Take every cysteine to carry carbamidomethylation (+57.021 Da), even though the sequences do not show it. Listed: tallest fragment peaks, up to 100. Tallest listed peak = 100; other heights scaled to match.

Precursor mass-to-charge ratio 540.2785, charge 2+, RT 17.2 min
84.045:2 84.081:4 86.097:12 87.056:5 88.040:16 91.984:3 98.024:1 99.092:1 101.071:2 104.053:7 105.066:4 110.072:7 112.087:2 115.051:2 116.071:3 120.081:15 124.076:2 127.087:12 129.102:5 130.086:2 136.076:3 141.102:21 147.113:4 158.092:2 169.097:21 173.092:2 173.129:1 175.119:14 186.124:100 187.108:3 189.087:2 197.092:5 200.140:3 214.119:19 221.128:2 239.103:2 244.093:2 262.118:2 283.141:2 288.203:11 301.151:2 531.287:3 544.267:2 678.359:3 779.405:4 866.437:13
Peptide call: NVSTFNELR
Assignment confidence: 99%
Mods: none
Formula: C46H74N14O16
Calculated monoisotopic mass: 1078.5407 Da
Explained intensity: 69%
Bond coverage: 6 of 8
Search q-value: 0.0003
Observed mass: 1078.542 Da
Residues the ladder does not order: N1-V2, N6-E7
Matched peaks: 175.119 y1 | 288.203 y2 | 531.287 y4 | 678.359 y5 | 779.405 y6 | 866.437 y7 | 214.119 b2 | 301.151 b3 | 158.092 y1-NH3 | 197.092 b2-NH3 | 283.141 b3-H2O | 87.056 a1 | 186.124 a2 | 169.097 internal-VS-H2O | 187.108 internal-VS | 189.087 internal-ST | 244.093 internal-NE | 262.118 internal-FN | 84.045 imm(E-H2O) | 86.097 imm(L/I) | 112.087 imm(R-NH3) | 120.081 imm(F)

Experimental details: The sample was obtained from Vibrio anguillarum. Digest: trypsin. For these measurements the instrument was Q Exactive and fragmentation was done by HCD.